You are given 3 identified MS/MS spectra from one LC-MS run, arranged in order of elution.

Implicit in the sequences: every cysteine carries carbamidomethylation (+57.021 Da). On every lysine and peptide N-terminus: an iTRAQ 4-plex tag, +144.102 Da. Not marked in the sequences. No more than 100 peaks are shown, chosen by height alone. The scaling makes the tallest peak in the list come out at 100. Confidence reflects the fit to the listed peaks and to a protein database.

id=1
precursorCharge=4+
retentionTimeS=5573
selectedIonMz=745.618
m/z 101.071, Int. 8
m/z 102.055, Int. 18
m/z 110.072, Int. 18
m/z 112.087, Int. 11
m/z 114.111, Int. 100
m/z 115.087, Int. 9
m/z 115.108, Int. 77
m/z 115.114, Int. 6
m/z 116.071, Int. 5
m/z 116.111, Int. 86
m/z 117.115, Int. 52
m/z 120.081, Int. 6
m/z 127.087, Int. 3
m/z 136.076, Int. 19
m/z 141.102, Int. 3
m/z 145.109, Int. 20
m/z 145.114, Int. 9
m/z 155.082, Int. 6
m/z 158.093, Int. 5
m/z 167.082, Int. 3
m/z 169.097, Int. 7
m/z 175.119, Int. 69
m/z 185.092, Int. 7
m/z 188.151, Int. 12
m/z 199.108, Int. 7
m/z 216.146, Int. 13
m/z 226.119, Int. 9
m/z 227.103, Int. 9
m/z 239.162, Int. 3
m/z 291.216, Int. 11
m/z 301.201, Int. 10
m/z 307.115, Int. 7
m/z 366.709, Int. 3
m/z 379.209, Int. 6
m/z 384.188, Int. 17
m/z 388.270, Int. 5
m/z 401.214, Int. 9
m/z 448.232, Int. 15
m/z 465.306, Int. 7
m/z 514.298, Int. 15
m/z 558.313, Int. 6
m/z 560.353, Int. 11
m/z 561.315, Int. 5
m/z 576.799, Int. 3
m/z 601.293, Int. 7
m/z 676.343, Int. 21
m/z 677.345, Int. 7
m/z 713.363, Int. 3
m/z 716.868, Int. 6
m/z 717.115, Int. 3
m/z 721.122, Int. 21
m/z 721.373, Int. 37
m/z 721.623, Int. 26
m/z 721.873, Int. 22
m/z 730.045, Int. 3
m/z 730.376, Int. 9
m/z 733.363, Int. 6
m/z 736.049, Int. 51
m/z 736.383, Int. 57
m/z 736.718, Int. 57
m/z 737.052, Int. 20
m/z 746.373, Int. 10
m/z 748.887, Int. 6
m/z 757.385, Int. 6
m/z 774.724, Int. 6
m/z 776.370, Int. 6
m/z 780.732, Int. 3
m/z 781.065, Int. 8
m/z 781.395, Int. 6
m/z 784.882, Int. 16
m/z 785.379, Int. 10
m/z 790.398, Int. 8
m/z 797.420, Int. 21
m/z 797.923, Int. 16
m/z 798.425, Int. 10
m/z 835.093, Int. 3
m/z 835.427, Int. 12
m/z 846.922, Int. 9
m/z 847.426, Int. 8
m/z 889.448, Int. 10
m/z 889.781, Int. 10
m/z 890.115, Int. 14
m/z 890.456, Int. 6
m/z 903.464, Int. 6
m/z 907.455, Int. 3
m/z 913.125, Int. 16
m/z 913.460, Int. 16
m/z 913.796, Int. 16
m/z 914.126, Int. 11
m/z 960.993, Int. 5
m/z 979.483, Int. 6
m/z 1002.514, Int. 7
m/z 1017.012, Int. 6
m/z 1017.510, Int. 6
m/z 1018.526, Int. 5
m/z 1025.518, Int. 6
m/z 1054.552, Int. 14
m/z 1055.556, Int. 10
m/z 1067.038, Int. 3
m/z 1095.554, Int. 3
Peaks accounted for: 175.119 y(1)+, 401.214 y(3)+, 514.298 y(4)+, 757.385 y(6)+, 1054.552 y(9)+, 748.887 y(13)++, 797.420 y(14)++, 736.049 y(20)+++, 216.146 b(1)+, 379.209 b(2)+, 158.093 y(1)-NH3+, 384.188 y(3)-NH3+, 960.993 y(17)-NH3++, 448.232 b(3)-H3PO4+, 561.315 b(4)-H3PO4+, 676.343 b(5)-H3PO4+, 733.363 b(6)-H3PO4+, 188.151 a(1)+, 721.122 precursor-H3PO4++++, 101.071 imm(Q), 102.055 imm(E), 112.087 imm(R-NH3), 136.076 imm(Y), 145.109 whole tag, 114.111 tag reporter, 115.108 tag reporter, 115.114 tag reporter, 116.111 tag reporter, 117.115 tag reporter, 677.345 b(5)-H3PO4+ isotope, 721.373 precursor-H3PO4++++ isotope, 721.623 precursor-H3PO4++++ 2nd isotope, 721.873 precursor-H3PO4++++ 3rd isotope, 736.383 y(20)+++ isotope, 736.718 y(20)+++ 2nd isotope, 737.052 y(20)+++ 3rd isotope, 797.923 y(14)++ isotope, 798.425 y(14)++ 2nd isotope, 1055.556 y(9)+ isotope
Peptide call: AYS[Phospho]IDGPNTSRPQSARPSINEIPER (firm, 99%)
Protein match: Erbin (Erbin, Q80TH2)

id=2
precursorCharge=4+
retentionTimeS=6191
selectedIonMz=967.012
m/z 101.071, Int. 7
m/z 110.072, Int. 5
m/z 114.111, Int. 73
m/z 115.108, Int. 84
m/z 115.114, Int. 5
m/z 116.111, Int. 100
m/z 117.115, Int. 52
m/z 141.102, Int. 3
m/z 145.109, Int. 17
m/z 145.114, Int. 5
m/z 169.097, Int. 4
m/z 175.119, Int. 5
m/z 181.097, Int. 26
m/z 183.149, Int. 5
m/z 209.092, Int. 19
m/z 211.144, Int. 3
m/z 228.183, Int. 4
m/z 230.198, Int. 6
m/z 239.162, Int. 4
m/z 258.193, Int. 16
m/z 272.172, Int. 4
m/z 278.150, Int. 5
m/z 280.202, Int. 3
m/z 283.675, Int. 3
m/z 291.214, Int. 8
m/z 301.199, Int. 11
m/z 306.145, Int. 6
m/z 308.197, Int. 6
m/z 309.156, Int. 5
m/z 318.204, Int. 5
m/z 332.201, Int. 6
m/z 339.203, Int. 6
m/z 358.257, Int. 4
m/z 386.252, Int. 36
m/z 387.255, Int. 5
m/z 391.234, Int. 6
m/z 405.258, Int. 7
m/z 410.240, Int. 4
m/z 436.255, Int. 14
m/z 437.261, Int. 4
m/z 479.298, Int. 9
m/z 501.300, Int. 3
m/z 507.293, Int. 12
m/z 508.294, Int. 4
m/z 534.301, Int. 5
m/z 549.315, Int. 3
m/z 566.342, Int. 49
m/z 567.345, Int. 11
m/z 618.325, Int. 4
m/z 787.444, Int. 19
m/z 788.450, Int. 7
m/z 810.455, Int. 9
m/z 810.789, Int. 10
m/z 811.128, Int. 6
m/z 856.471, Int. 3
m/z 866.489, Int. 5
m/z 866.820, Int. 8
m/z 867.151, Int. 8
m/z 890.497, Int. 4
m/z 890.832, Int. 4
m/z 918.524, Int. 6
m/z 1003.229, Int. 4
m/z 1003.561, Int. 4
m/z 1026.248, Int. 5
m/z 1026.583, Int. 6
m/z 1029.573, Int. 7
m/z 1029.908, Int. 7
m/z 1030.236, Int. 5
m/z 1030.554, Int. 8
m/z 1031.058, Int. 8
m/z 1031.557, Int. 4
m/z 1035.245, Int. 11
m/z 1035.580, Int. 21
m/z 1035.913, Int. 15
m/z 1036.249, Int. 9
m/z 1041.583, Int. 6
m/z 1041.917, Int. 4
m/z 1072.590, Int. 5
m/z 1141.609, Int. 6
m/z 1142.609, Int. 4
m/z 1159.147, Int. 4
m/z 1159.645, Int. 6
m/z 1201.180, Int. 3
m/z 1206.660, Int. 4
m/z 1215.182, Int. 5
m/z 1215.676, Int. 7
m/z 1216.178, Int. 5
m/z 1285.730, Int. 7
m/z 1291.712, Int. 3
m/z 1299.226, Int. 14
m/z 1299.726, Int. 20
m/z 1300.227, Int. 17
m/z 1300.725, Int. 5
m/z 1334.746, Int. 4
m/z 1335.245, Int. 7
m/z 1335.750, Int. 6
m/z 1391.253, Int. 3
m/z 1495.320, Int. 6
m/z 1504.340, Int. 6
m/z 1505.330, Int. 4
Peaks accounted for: 291.214 y(1)+, 405.258 y(2)+, 534.301 y(3)+, 787.444 y(6)+, 258.193 b(1)+, 386.252 b(2)+, 856.471 y(7)-H3PO4+, 1141.609 y(9)-H3PO4+, 1030.554 y(18)-H3PO4++, 1215.182 y(20)-H3PO4++, 1299.226 y(22)-H3PO4++, 1334.746 y(23)-H3PO4++, 566.342 b(4)-H3PO4+, 230.198 a(1)+, 358.257 a(2)+, 308.197 int. PPI, 339.203 int. PIQ, 410.240 int. PIQA, 436.255 int. PPIQ, 507.293 int. PPIQA, 101.071 imm(Q), 145.109 whole tag, 114.111 tag reporter, 115.108 tag reporter, 115.114 tag reporter, 116.111 tag reporter, 117.115 tag reporter, 387.255 b(2)+ isotope, 437.261 int. PPIQ isotope, 508.294 int. PPIQA isotope, 567.345 b(4)-H3PO4+ isotope, 788.450 y(6)+ isotope, 1031.058 y(18)-H3PO4++ isotope, 1031.557 y(18)-H3PO4++ 2nd isotope, 1142.609 y(9)-H3PO4+ isotope, 1215.676 y(20)-H3PO4++ isotope, 1216.178 y(20)-H3PO4++ 2nd isotope, 1299.726 y(22)-H3PO4++ isotope, 1300.227 y(22)-H3PO4++ 2nd isotope, 1300.725 y(22)-H3PO4++ 3rd isotope, 1335.245 y(23)-H3PO4++ isotope, 1335.750 y(23)-H3PO4++ 2nd isotope
Peptide call: LQPT[Phospho]PPIQAPAPKPTAAPRPLDRES[Phospho]PGVENK (firm, 98%)
Protein match: B-cell CLL/lymphoma 9 protein (Bcl9, Q9D219)

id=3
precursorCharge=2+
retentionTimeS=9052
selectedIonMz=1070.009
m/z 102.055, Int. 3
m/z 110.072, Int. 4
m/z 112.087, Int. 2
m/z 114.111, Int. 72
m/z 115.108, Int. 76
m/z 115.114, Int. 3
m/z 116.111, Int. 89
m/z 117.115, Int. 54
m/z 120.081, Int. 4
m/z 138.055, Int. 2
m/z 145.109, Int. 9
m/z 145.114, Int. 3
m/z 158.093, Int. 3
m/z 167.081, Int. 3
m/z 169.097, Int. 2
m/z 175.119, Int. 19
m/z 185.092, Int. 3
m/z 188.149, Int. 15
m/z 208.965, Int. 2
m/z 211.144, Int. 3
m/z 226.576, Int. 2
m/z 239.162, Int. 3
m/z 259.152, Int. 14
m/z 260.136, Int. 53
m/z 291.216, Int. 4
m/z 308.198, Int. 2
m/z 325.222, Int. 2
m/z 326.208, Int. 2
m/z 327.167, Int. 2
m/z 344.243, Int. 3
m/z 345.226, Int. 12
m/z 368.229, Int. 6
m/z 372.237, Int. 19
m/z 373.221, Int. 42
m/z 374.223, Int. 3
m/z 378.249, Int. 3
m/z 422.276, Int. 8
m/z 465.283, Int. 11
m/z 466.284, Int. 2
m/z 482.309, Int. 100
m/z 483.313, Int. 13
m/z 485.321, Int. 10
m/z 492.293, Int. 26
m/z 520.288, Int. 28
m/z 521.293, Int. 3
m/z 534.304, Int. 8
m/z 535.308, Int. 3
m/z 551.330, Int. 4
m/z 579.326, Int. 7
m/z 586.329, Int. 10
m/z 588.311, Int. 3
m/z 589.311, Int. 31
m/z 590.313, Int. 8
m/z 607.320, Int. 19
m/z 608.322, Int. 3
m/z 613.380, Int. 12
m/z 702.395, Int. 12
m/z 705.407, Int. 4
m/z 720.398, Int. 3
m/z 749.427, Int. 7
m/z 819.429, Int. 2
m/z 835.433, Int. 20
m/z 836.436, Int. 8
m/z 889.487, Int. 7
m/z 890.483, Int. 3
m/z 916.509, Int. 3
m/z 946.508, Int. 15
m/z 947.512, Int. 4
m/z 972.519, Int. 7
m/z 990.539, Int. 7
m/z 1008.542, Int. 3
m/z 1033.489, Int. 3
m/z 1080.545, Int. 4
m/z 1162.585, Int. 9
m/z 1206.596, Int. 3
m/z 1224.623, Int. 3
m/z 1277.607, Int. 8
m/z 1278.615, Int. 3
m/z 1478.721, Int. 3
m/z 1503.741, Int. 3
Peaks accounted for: 175.119 y(1)+, 482.309 y(4)+, 260.136 b(1)+, 373.221 b(2)+, 520.288 b(3)+, 607.320 b(4)+, 720.398 b(5)+, 835.433 b(6)+, 158.093 y(1)-NH3+, 368.229 y(3)-NH3+, 465.283 y(4)-NH3+, 551.330 y(5)-H3PO4+, 749.427 y(7)-H3PO4+, 990.539 y(10)-H3PO4+, 589.311 b(4)-H2O+, 702.395 b(5)-H2O+, 1033.489 b(8)-H2O+, 345.226 a(2)+, 492.293 a(3)+, 579.326 a(4)+, 167.081 int. PS-H2O, 185.092 int. PS, 211.144 int. PL, 308.198 int. PPL, 102.055 imm(E), 112.087 imm(R-NH3), 120.081 imm(F), 145.109 whole tag, 114.111 tag reporter, 115.108 tag reporter, 115.114 tag reporter, 116.111 tag reporter, 117.115 tag reporter, 374.223 b(2)+ isotope, 466.284 y(4)-NH3+ isotope, 483.313 y(4)+ isotope, 521.293 b(3)+ isotope, 590.313 b(4)-H2O+ isotope, 608.322 b(4)+ isotope, 836.436 b(6)+ isotope
Peptide call: DLFSLDSEGPSPTS[Phospho]PPLR (good, 90%)
Protein match: PAXIP1-associated glutamate-rich protein 1A (Pagr1a, Q99L02)

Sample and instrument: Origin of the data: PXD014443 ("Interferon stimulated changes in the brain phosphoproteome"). This one is from Mus musculus. Urea/thiourea lysis, reduction/alkylation, trypsin digestion, 4-plex iTRAQ labelling, phosphopeptide enrichment into single, multi and non-phosphorylated pools, offline HILIC fractionation (10 fractions), DDA on Q Exactive Plus. Conditions of this sample: material: primary astrocytes; extract: singly phosphorylated peptides; fraction: 2. Enzyme used for proteolysis: trypsin.